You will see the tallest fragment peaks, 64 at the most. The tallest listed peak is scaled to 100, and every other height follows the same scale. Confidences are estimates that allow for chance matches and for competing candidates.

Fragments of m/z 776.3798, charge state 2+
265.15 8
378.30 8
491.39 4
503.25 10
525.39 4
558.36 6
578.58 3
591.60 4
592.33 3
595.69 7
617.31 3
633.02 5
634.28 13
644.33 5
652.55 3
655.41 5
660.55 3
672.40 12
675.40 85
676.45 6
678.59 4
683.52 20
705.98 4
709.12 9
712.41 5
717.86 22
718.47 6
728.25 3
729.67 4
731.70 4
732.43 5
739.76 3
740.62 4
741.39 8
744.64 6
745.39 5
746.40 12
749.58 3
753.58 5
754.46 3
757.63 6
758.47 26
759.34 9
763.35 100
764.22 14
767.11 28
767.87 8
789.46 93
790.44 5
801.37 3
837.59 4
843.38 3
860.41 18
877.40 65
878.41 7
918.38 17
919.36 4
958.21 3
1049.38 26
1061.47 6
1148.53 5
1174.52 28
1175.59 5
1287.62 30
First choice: FQQVMENPSLLM[+15.9949]V - 0.99
Modifications: oxidation on M12 | Chemical formula: C68H110N16O21S2 | Calculated mass: 1550.7473 Da | Precursor mass error: -1.4 ppm | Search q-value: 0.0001 | Neutral mass: 1550.745 Da
Interpreted peaks: b6 (763.35); y7 (789.46); y6 (675.40); b7 (877.40); b11 (1287.62); b10 (1174.52); y9 (1049.38); b7-NH3 (860.41); y8 (918.38); b6 iso1 (764.22); b5 (634.28); b6-NH3 (746.40); b4 (503.25); y3 (378.30); y2 (265.15); b7 iso1 (878.41); y6 iso1 (676.45); b9 (1061.47); y10 (1148.53); b6-H2O (745.39); b10 iso1 (1175.59); y7 iso1 (790.44); y4 (491.39); y8 iso1 (919.36); b5-NH3 (617.31)

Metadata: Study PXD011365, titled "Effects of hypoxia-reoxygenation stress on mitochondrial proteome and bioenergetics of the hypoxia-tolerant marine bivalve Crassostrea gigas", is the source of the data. The sample derives from Magallana gigas. Conditions of this sample: material: gill mitochondria; extract: phosphoprotein-enriched mitochondrial proteins. The digestion used trypsin. The data were collected using CID fragmentation. Fragment tolerance: 0.5 m/z.